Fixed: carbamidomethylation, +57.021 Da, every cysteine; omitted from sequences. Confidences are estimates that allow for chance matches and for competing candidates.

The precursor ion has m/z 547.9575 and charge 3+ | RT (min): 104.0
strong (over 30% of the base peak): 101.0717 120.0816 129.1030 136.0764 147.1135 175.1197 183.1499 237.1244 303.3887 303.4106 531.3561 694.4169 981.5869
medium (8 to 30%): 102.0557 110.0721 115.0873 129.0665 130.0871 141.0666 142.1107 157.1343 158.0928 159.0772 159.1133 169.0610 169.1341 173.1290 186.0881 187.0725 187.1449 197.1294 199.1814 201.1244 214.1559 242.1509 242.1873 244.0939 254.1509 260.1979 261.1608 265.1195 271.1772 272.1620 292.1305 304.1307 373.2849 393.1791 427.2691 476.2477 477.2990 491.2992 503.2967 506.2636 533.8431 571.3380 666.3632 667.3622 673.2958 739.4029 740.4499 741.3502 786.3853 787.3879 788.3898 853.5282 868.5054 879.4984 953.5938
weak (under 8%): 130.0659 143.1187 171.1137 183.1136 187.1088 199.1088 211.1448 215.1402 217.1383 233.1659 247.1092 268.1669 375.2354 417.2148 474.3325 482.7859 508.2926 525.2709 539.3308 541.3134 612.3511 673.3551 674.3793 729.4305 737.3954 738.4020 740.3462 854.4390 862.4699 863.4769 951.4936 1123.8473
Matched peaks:
y1+ 147.1135
y2+ 260.1979
y3+ 373.2849
y3++ 187.1449
y4+ 474.3325
y5+ 531.3561
y6+ 694.4169
y8+ 879.4984
b2+ 265.1195
b3+ 393.1791
b4+ 506.2636
y1-H2O+ 129.1030
y1-NH3+ 130.0871
y2-H2O+ 242.1873
y8-NH3+ 862.4699
b2-H2O+ 247.1092
a2+ 237.1244
int(LAG) 242.1509
int(GEG) 244.0939
int(GTL-H2O) 254.1509
int(GTL) 272.1620
imm(Q) 101.0717
imm(E) 102.0557
imm(Y) 136.0764
Candidate sequences:
1) TYQLAGEGQYGTLLK, probability 99%
Formula: C74H116N18O24; Theoretical neutral mass: 1640.8410 Da; Matched intensity: 39%; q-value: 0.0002; Residues the ladder does not order: T1-Y2, A5-E7, G8-Q9

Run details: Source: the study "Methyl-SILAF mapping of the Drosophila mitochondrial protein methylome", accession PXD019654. The sample is from Drosophila melanogaster. Larvae grown on holidic food with light or isotope-labelled serine; total larval proteins reduced, alkylated, trypsin-digested, desalted on C18; LC-MS/MS on Q Exactive HF. The digestion used trypsin. Fragmentation was carried out by HCD.